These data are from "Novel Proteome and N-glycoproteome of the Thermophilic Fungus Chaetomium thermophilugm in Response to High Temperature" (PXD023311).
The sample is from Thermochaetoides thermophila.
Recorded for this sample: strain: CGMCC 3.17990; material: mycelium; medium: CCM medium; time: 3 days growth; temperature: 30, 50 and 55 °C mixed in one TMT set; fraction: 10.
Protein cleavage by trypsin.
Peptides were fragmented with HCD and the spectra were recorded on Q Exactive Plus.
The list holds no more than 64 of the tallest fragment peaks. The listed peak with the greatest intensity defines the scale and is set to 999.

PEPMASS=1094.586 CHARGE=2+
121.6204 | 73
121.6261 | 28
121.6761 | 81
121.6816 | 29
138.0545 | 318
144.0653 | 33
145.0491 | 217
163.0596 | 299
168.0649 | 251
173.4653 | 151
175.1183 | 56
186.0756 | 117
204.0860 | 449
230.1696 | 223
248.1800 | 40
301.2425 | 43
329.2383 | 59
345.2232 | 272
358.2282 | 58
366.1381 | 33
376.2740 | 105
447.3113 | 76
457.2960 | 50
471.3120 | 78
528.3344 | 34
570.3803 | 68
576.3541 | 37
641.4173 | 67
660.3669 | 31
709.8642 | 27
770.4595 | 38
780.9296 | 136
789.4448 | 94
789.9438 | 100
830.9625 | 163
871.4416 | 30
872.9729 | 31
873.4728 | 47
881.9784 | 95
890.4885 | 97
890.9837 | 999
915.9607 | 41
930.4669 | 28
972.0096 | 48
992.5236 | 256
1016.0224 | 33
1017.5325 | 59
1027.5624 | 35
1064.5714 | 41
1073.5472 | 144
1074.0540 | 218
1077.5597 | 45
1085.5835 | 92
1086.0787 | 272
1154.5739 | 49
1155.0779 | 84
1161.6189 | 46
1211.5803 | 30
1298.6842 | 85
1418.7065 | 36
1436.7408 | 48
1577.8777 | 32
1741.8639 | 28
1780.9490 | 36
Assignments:
  376.2740 y(1)+ +K(tmt)
  447.3113 y(2)+ +A
  576.3541 y(3)+ +E
  890.4885 y(5)+ +QW
  1161.6189 y(7)+ +RD
  1418.7065 y(9)+ +QE
  709.8642 y(9)++
  930.4669 y(13)++
  329.2383 b(1)+ +(tmt)-V
  457.2960 b(2)+ +Q
  528.3344 b(3)+ +A
  641.4173 b(4)+ +L
  770.4595 b(5)+ +E
  1027.5624 b(7)+ +QE
  1298.6842 b(9)+ +RD
  1741.8639 b(12)+ +QWE
  871.4416 b(12)++
  873.4728 y(5)-NH3+
  301.2425 a(1)+
  1085.5835 parent-H2O++
  1086.0787 parent-NH3++
  230.1696 intact tag
Leading candidate: (tmt)-VQALEQERDQWEAK(tmt)
Confidence in the match: very strong, 99%
Formula: C90[13C]8H156N24[15N]2O30
Calculated monoisotopic mass: 2187.1690 Da
Matched intensity: 22%
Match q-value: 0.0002
Protein match: Putative tropomyosin protein (CTHT_0027890, G0S7E8)
Residues: 123-136
Measured neutral mass: 2187.157 Da
Stretches of unproven order: Q6-E7, R8-D9, Q10-W11